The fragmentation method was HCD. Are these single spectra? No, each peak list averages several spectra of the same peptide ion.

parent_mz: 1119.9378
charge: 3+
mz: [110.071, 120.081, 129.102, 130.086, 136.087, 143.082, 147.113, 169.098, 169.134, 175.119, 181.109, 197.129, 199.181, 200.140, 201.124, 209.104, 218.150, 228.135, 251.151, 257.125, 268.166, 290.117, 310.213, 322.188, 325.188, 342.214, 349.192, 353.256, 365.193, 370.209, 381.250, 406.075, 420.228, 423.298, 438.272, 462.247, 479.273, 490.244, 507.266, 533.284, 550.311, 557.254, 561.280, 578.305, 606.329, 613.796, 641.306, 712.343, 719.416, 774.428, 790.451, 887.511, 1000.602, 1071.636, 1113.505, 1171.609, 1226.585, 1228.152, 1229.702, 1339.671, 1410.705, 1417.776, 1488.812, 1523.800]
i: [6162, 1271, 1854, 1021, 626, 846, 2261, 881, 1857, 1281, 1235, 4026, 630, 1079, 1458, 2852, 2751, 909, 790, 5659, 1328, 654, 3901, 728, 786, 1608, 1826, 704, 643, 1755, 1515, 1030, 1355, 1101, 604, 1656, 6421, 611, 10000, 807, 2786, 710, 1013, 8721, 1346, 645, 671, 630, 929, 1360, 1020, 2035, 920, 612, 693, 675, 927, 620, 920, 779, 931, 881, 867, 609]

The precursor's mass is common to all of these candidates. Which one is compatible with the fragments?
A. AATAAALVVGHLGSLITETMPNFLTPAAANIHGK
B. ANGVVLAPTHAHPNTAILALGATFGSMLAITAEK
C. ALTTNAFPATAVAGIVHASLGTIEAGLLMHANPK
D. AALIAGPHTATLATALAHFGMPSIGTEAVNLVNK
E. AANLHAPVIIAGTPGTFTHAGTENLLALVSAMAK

(E)

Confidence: secure
Fragment ions:
* 110.071 = Imm-H
* 120.081 = Imm-F
* 129.102 = y1-H2O
* 130.086 = y1-NH3
* 143.082 = b2
* 147.113 = y1
* 169.098 = int(AP)
* 169.134 = int(PV-CO)
* 181.109 = int(HA-CO)
* 197.129 = int(PV)
* 200.140 = y2-H2O
* 201.124 = y2-NH3
* 209.104 = int(HA)
* 218.150 = y2
* 228.135 = int(NL)
* 251.151 = int(LH)
* 257.125 = b3
* 268.166 = int(APV)
* 290.117 = int(SAM)
* 310.213 = int(PVI)
* 322.188 = int(LHA)
* 342.214 = a4
* 349.192 = y3
* 365.193 = int(NLH)
* 370.209 = b4
* 381.250 = int(APVI)
* 420.228 = y4
* 423.298 = int(PVII)
* 479.273 = a5
* 490.244 = b5-NH3
* 507.266 = b5
* 550.311 = a6
* 561.280 = b6-NH3
* 578.305 = b6
* 606.329 = y6
* 641.306 = int(PGTFTH)
* 719.416 = y7
* 774.428 = b8
* 790.451 = y8
* 887.511 = b9
* 1000.602 = b10
* 1071.636 = b11
* 1171.609 = b24^2
* 1228.152 = b25^2
* 1229.702 = b13
* 1417.776 = y14
* 1488.812 = y15